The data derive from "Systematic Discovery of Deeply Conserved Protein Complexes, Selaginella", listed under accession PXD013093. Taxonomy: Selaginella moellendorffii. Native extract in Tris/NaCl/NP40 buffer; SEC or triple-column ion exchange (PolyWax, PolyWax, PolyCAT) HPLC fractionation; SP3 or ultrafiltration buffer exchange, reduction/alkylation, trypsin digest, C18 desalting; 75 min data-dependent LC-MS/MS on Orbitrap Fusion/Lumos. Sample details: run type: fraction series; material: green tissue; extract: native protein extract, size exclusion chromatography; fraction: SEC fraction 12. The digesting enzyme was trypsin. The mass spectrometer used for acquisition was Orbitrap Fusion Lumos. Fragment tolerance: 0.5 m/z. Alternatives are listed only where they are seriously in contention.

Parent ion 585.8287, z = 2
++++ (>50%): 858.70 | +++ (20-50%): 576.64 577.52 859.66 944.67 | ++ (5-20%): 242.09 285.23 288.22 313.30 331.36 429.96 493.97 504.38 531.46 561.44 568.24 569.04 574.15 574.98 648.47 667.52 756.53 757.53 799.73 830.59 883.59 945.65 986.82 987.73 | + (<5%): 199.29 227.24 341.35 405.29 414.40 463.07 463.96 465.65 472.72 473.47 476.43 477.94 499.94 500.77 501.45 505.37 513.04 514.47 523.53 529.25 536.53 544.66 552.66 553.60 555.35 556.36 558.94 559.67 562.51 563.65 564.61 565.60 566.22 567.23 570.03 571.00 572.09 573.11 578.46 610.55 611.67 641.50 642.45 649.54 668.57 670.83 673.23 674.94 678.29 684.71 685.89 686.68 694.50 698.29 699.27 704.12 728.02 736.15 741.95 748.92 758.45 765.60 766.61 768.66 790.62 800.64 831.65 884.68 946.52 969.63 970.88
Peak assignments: 504.38 y4; 561.44 y5; 648.47 y6; 858.70 y8; 429.96 y8²⁺; 986.82 y10; 313.30 b4; 523.53 b6; 610.55 b7; 667.52 b8; 883.59 b10; 969.63 y10-NH3; 285.23 a4; 562.51 y5+i; 668.57 b8+i; 859.66 y8+i; 884.68 b10+i; 987.73 y10+i
Call: ALGAPLSGTDIR (0.99)
Modified residues: none
Matched intensity: 40%